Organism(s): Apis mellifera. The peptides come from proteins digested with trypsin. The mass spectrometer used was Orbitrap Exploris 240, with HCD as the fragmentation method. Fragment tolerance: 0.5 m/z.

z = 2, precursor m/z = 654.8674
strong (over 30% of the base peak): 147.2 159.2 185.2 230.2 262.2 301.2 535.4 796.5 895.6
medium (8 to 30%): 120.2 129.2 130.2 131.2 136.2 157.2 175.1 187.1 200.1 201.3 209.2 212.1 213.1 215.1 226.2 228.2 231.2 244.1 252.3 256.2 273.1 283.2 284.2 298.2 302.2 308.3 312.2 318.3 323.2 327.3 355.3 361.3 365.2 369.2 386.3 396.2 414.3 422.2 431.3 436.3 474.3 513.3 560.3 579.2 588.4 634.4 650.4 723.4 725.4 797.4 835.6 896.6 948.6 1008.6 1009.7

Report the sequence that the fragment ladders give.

From precursor m/z 654.8674 and charge 2+, the neutral mass comes to 1307.720 Da.

In the y series, reading runs from the C-terminus and begins at water plus a proton (19.018):
y1 147.2: +128.2 = K/Q
y2 262.2: +115.0 = D
y3 361.3: +99.1 = V
y4 474.3: +113.0 = L/I
y5 588.4: +114.1 = N
y6 725.4: +137.0 = H
y7 796.5: +71.1 = A
y8 895.6: +99.1 = V
y9 1008.6: +113.0 = L/I
Delta mass, final y ion to intact peptide (MH+): 300.1 = a gap that may be H + Y, or N + W (this step gives no order)

b ladder (N-terminus first), start = proton (1.007):
b2 159.2: +158.2 = a gap that may be A + S, or G + T (this step gives no order)
b3 230.2: +71.0 = A
b4 301.2: +71.0 = A
b5 414.3: +113.1 = L/I
b6 513.3: +99.0 = V
b? 835.6: +322.3 = an unassigned stretch
b? 948.6: +113.0 = L/I
From the final b ion to the whole peptide (MH+ minus water): 342.1 = a gap that may be R + W (this step gives no order)

Together the steps give [gap 158.2]AALVAHNLVD(K/Q), with each open stretch written as its mass. L stands for leucine or isoleucine, which have the same mass.

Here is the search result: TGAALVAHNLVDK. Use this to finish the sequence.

158.2 = TG (calculated 158.069)
The peptide's calculated mass is 1307.720 Da.

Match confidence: firm, 99%
Interpreted peaks:
129.2 y1-H2O
147.2 y1
159.2 b2
212.1 b3-H2O
230.2 b3
262.2 y2
273.1 a4
283.2 b4-H2O
301.2 b4
361.3 y3
386.3 a5
396.2 b5-H2O
414.3 b5
474.3 y4
513.3 b6
588.4 y5
725.4 y6
796.5 y7
797.4 y7 M+1
835.6 b9
895.6 y8
896.6 y8 M+1
948.6 b10
1008.6 y9
1009.7 y9 M+1